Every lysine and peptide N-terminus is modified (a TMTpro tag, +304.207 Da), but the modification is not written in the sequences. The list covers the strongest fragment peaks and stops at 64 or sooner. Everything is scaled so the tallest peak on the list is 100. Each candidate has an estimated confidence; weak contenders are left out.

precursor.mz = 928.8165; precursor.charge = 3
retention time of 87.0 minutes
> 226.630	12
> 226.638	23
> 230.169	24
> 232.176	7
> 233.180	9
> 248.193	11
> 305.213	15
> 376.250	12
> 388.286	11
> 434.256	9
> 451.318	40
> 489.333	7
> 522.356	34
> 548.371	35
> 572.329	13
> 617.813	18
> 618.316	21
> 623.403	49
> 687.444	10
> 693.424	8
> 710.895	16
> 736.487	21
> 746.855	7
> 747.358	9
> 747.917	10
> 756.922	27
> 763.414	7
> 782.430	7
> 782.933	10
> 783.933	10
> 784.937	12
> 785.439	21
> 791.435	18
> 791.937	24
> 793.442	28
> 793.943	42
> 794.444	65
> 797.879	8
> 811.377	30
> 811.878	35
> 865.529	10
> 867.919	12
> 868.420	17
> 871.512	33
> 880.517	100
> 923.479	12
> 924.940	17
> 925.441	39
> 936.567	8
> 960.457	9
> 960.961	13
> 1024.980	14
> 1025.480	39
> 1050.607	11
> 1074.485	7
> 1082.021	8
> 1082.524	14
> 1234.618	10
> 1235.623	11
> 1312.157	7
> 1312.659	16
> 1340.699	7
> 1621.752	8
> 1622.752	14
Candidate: EVTERAEDEEEINAELTAK, probability 0.99
PTMs: only the fixed ones
Molecular formula: C105[13C]14H196N26[15N]4O45
Calculated monoisotopic mass: 2783.4322 Da
Precursor mass error: -1.6 ppm
Explained intensity: 37%
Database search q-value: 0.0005
Measured neutral mass: 2783.428 Da
Order taken from the database: V2-E4, R5-D8
Annotated peaks:
| m/z | ion |
|---|---|
| 451.32 | y1 |
| 522.36 | y2 |
| 623.40 | y3 |
| 736.49 | y4 |
| 865.53 | y5 |
| 936.57 | y6 |
| 1050.61 | y7 |
| 434.26 | b1 |
| 763.41 | b4 |
| 1234.62 | b8 |
| 617.81 | b8++ |
| 746.86 | b10++ |
| 1621.75 | b11 |
| 811.38 | b11++ |
| 867.92 | b12++ |
| 924.94 | b13++ |
| 960.46 | b14++ |
| 1024.98 | b15++ |
| 305.21 | whole tag |
| 618.32 | b8++ isotope |
| 747.36 | b10++ isotope |
| 811.88 | b11++ isotope |
| 868.42 | b12++ isotope |
| 960.96 | b14++ isotope |
| 1235.62 | b8 isotope |
| 1622.75 | b11 isotope |

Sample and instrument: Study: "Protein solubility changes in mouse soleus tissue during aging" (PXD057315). Organism of origin: Mus musculus. Recorded for this sample: run type: fraction series; material: soleus muscle; fraction: 30. Digested with trypsin. The instrument in this experiment was Orbitrap Exploris 480; ions were fragmented by HCD.